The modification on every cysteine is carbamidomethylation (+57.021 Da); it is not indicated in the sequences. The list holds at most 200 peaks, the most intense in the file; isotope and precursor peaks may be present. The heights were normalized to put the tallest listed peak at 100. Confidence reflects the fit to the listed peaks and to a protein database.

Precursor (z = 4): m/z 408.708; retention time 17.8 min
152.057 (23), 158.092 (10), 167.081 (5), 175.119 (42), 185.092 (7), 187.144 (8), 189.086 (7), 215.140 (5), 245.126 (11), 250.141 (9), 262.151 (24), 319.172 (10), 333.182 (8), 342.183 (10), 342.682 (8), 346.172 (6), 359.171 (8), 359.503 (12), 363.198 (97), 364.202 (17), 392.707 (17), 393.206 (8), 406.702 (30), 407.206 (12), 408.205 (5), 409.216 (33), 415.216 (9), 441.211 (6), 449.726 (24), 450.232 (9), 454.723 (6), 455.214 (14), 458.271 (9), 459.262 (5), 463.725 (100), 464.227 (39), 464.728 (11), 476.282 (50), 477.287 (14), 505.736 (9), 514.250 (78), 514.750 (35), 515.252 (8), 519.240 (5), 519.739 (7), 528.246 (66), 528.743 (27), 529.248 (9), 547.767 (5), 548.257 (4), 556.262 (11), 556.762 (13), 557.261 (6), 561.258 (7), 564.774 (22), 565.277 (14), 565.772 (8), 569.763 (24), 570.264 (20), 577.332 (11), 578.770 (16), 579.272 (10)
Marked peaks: 175.119 -> y1, 262.151 -> y2, 363.198 -> y3, 476.282 -> y4, 577.332 -> y5, 250.141 -> b4^2, 342.183 -> b6^2, 406.702 -> b7^2, 463.725 -> b8^2, 528.246 -> b9^2, 578.770 -> b10^2, 158.092 -> y1-NH3, 245.126 -> y2-NH3, 346.172 -> y3-NH3, 458.271 -> y4-H2O, 454.723 -> b8-H2O^2, 455.214 -> b8-NH3^2, 519.240 -> b9-H2O^2, 519.739 -> b9-NH3^2, 569.763 -> b10-H2O^2, 167.081 -> int. PS-H2O, 185.092 -> int. PS, 187.144 -> int. TL-CO, 189.086 -> int. TS, 215.140 -> int. TL, 342.682 -> b6^2 isotope, 364.202 -> y3 isotope, 407.206 -> b7^2 isotope, 464.227 -> b8^2 isotope, 464.728 -> b8^2 2nd isotope, 477.287 -> y4 isotope, 528.743 -> b9^2 isotope, 529.248 -> b9^2 2nd isotope, 570.264 -> b10-H2O^2 isotope, 579.272 -> b10^2 isotope
Best hit: REGRPSENETLTSR
Confidence: 99%
PTMs: none | Molecular formula: C64H110N24O26 | Theoretical neutral mass: 1630.8023 Da | Share of listed intensity explained: 65% | Protein's organism: Cupriavidus metallidurans | Precursor neutral mass: 1630.803 Da | Residues the ladder does not order: R1-R4, P5-S6

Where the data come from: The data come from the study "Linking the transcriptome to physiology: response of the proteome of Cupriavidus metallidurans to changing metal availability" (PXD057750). The sample was prepared from Cupriavidus metallidurans CH34. Recorded for this sample: medium: Tris-buffered mineral salt medium with sodium gluconate. Proteins were cut into peptides with trypsin. Fragment spectra were generated by HCD and measured on Orbitrap Exploris 480.